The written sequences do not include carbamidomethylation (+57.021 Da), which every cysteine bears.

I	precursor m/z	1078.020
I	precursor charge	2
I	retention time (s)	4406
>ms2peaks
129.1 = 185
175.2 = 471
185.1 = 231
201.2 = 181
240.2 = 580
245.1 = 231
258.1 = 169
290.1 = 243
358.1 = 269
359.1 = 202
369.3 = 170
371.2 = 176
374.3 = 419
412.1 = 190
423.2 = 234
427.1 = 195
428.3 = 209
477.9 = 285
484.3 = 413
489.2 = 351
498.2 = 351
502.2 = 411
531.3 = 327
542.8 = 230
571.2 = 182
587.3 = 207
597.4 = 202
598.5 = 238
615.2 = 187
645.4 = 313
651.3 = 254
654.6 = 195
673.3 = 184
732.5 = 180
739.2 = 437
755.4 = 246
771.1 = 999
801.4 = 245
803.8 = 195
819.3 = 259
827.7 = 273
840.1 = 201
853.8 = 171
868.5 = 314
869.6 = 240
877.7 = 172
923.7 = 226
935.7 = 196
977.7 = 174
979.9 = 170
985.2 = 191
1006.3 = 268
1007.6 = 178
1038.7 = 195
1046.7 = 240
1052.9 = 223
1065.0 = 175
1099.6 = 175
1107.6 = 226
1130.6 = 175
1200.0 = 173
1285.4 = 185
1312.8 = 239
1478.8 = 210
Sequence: GSIEDIPM(+15.99)EDAILTGVAHDR (0.99)
PTMs: oxidation on M8; Formula: C90H147N25O34S; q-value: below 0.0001; Source protein: Aspartokinase (ask, I7GFK4); Residues: 243-262; Organism: Mycolicibacterium smegmatis; Order not shown by the fragments: G1-S2, E4-D5, P7-I12, T14-G15
Fragment annotation: {"175.2": "y1", "240.2": "b3-H2O", "258.1": "b3", "290.1": "y2", "369.3": "b4-H2O", "427.1": "y3", "484.3": "b5-H2O", "498.2": "y4", "502.2": "b5", "587.3": "a6", "597.4": "y5", "615.2": "b6", "755.4": "y7", "771.1": "y14++", "827.7": "y15++", "868.5": "y8", "1006.3": "y18++"}

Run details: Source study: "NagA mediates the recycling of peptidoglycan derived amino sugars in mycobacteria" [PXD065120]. Organism(s): Mycolicibacterium smegmatis. Conditions of this sample: material: whole cells; medium: Middlebrook 7H9; time: mid-exponential phase (OD600 0.8); genotype: nagA deletion mutant. The protease here was trypsin. Analysis was carried out on Orbitrap Fusion. Fragment masses are of low resolution, good to about 0.5 m/z.